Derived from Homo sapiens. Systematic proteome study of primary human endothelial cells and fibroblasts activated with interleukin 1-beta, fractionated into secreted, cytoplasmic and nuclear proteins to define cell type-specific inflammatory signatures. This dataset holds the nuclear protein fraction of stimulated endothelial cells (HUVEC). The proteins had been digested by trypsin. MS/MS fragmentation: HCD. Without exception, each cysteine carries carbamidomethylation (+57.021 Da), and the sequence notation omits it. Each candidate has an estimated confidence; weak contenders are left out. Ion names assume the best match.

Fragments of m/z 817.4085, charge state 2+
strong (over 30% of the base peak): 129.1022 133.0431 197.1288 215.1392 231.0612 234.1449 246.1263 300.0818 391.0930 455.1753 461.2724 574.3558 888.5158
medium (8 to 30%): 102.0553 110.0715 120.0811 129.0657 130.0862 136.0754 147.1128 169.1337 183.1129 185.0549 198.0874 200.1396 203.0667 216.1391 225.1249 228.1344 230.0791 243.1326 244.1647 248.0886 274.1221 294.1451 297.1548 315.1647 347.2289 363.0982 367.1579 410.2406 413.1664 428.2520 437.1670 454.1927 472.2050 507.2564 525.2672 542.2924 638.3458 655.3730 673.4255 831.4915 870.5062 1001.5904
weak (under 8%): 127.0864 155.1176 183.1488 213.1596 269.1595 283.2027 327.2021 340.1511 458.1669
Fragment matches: {"147.1128": "y1", "234.1449": "y2", "347.2289": "y3", "461.2724": "y4", "574.3558": "y5", "673.4255": "y6", "831.4915": "y8", "888.5158": "y9", "1001.5904": "y10", "243.1326": "b2", "129.1022": "y1-H2O", "130.0862": "y1-NH3", "870.5062": "y9-H2O", "225.1249": "b2-H2O", "340.1511": "b3-H2O", "455.1753": "b4-H2O", "102.0553": "a1", "215.1392": "a2", "228.1344": "int IGG", "297.1548": "int NIS-H2O", "315.1647": "int NIS", "327.2021": "int VLN", "391.0930": "int N[Deamidated]DC", "428.2520": "int TVLN", "133.0431": "C(cam) immonium"}
Peptide call: EIN[Deamidated]DCIGGTVLNISK [probable, 95%]
Mods: deamidation on N3 | Chemical formula: C68H116N18O26S | Calculated monoisotopic mass: 1632.8029 Da | Intensity explained: 54% | Neutral mass: 1632.802 Da | Residues whose order the peaks leave open: E1-I2, N3-C5, G8-T9